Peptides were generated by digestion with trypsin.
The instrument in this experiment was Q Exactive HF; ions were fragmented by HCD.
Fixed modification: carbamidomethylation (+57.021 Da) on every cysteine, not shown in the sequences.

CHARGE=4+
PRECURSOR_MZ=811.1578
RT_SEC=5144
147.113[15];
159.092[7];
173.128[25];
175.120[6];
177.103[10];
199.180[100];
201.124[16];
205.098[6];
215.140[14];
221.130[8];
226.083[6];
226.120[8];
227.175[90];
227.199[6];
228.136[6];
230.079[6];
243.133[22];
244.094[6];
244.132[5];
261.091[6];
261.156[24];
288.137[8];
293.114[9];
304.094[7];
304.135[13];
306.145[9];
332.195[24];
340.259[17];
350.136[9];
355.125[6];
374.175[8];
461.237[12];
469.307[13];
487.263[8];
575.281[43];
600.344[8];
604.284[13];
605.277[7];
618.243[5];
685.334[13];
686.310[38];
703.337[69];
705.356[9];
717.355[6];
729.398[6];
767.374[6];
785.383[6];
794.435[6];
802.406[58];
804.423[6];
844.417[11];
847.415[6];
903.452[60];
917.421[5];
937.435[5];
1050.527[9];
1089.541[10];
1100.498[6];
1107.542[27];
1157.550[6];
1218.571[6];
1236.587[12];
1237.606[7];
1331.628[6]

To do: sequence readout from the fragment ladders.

The neutral mass is 3240.602 Da for the 4+ precursor at m/z 811.1578.

Stepping through the y ions from the C-terminus, beginning from water plus a proton (19.018):
y1 147.113: +128.095 = K
y2 261.156: +114.043 = N
y3 332.195: +71.039 = A
y4 461.237: +129.042 = E
y5 575.281: +114.044 = N
y6 703.337: +128.056 = Q
y7 802.406: +99.069 = V
y8 903.452: +101.046 = T
y9 1050.527: +147.075 = F
y10 1107.542: +57.015 = G
y11 1236.587: +129.045 = E
Remainder from the last y ion to MH+: 2005.02 = an unresolved gap

The b series goes from the N-terminus, and its starting value is a proton (1.007):
b2 227.175: +226.168 = perhaps L/I + L/I
b3 340.259: +113.084 = L/I
b4 469.307: +129.048 = E
b5 600.344: +131.037 = M
b6 729.398: +129.054 = E
b7 844.417: +115.019 = D

b 844.417 plus y 1236.587 differs from the neutral mass plus two protons by 1161.61 = an unresolved gap

These steps get as far as <226.168>LEMED<1161.61>EGFTVQNEANK, leaving the gaps open. Read L as L or I.

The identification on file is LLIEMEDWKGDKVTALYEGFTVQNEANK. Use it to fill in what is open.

226.168: LL, 226.168 by calculation
1161.61: WKGDKVTALY, 1161.618 by calculation
Whole peptide: calculated 3240.601 Da, measured 3240.602.

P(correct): 99%
Fragment ions:
mz,ion
147.11,y(1)
159.09,W immonium
173.13,internal VT-CO
177.10,internal GF-CO
199.18,a(2)
201.12,internal VT
205.10,internal GF
215.14,internal IE-CO
226.08,internal NE-H2O
227.18,b(2)
228.14,internal VQ
243.13,internal IE
244.09,internal NE
244.13,y(2)-NH3
261.09,internal EM
261.16,y(2)
288.14,internal GFT-H2O
293.11,internal YE
306.15,internal GFT
332.20,y(3)
340.26,b(3)
350.14,internal YEG
374.18,internal IEM
461.24,y(4)
469.31,b(4)
487.26,internal LIEM
575.28,y(5)
600.34,b(5)
685.33,y(6)-H2O
686.31,y(6)-NH3
703.34,y(6)
729.40,b(6)
785.38,y(7)-NH3
802.41,y(7)
844.42,b(7)
903.45,y(8)
1050.53,y(9)
1089.54,y(10)-H2O
1107.54,y(10)
1218.57,y(11)-H2O
1236.59,y(11)